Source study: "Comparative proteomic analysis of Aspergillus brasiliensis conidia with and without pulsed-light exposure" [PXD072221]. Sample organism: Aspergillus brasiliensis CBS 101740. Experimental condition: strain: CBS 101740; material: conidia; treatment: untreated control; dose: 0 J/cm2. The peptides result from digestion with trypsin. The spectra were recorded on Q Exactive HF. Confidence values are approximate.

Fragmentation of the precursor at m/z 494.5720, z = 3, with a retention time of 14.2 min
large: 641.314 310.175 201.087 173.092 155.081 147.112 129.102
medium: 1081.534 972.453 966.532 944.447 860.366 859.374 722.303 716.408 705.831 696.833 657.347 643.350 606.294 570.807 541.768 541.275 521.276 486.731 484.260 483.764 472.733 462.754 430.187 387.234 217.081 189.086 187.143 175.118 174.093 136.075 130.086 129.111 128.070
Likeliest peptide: AEAEDSYRHIYK
Probability correct: 0.99
Close rivals: none close
Modifications: none; Molecular formula: C65H96N18O22; Precursor mass error: -0.3 ppm; Backbone bonds with an ion: 7 of 11; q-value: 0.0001; Precursor neutral mass: 1480.694 Da; Residues the ladder does not order: A3-E4, S6-Y7, R8-I10
Ions assigned: 173.092 -> a2; 201.087 -> b2; 641.314 -> y10²⁺; 310.175 -> y2; 129.102 -> y1-H2O; 147.112 -> y1; 136.075 -> Imm-Y; 130.086 -> y1-NH3; 696.833 -> y11-H2O²⁺; 483.764 -> y7²⁺; 705.831 -> y11²⁺; 541.275 -> y8²⁺; 1081.534 -> y8; 966.532 -> y7; 716.408 -> y5; 174.093 -> a2 iso1